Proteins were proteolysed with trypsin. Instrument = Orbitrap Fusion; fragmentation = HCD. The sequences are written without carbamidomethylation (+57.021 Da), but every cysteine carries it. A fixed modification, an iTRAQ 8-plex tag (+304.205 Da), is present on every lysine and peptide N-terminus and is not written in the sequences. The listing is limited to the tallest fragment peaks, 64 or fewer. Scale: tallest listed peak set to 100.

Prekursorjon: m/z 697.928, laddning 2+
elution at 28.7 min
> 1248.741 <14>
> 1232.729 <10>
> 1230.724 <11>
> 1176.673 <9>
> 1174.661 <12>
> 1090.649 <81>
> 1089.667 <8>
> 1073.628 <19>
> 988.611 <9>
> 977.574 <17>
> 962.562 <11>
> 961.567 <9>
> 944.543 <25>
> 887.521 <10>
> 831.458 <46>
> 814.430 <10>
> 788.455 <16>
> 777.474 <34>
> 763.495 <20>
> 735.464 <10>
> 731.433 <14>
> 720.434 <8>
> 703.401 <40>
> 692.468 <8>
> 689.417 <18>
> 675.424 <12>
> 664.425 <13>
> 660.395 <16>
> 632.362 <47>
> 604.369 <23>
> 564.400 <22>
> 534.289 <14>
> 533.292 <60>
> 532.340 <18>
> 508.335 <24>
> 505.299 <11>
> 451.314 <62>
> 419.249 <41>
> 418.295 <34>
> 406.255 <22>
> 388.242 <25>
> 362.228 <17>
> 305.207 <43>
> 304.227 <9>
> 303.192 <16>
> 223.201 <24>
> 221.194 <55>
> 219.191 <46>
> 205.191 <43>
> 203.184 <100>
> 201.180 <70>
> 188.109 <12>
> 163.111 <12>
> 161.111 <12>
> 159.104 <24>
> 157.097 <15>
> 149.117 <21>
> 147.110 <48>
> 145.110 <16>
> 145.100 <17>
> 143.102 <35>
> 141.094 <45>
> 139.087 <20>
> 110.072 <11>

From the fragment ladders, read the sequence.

The precursor has m/z 697.928 and charge 2+, which gives a neutral mass of 1393.841 Da.

Starting from water plus a proton (19.018), the y series reads from the C-terminus:
y1 451.314: +432.296 = K(+304.21)
y2 564.400: +113.086 = L/I
y4 763.495: +199.095 = possibly A + Q (order not shown)
Last y ion to MH+: 631.35 = an unread stretch

Here is the b series, read from the N-terminus and starting from a proton (1.007):
b1 419.249: +418.242 = N with the terminal +304.21
b2 533.292: +114.043 = N
b3 632.362: +99.070 = V
b4 703.401: +71.039 = A
b5 831.458: +128.057 = Q
b6 944.543: +113.085 = L/I
Beyond the last b ion, up to the whole peptide (MH+, less water): 432.30 = K(+304.21)

matched_peptide = NNVAQLK; calculated_mass = 1393.850 Da. These steps cannot tell L from I.

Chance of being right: 0.98
Identified fragments: 419.249 is b1, 451.314 is y1, 505.299 is a2, 533.292 is b2, 564.400 is y2, 604.369 is a3, 632.362 is b3, 675.424 is y3-NH3, 689.417 is precursor-NH3 2+, 703.401 is b4, 763.495 is y4, 814.430 is b5-NH3, 831.458 is b5, 944.543 is b6